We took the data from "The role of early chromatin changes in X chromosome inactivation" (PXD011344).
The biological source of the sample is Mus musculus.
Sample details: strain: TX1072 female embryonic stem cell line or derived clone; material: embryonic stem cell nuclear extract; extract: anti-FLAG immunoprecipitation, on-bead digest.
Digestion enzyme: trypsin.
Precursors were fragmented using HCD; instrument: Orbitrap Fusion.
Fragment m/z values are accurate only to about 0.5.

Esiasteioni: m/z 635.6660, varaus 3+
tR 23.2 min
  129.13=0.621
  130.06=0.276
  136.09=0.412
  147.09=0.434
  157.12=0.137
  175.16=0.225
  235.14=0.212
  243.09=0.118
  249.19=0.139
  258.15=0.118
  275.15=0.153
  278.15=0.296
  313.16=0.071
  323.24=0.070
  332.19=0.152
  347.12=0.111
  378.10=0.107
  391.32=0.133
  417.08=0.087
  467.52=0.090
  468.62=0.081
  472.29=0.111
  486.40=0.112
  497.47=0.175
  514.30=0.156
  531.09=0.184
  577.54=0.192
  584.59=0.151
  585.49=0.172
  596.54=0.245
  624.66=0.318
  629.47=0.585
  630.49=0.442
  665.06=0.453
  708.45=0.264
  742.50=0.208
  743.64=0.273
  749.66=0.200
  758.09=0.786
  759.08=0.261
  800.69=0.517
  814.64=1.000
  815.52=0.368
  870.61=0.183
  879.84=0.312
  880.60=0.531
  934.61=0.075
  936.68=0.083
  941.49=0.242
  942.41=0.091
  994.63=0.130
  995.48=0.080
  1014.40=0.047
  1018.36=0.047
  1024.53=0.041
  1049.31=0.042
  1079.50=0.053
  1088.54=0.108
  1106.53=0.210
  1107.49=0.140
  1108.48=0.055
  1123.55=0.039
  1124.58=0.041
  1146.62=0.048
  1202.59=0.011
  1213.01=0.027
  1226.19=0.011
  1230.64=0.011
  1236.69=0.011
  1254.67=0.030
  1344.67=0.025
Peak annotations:
y1	147.09
y2	278.15
y3	391.32
y5	577.54
y8	934.61
b8^2	486.40
b11^2	665.06
b12^2	708.45
b13^2	758.09
b14^2	814.64
b15^2	879.84
y1-H2O	129.13
y4-H2O	472.29
Candidate sequences:
1. QRSVSQERLEDSVLMK - almost certain, 98%
Formula: C78H137N25O28S; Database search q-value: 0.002; From protein: Rho GTPase-activating protein 21 (Arhgap21, Q6DFV3)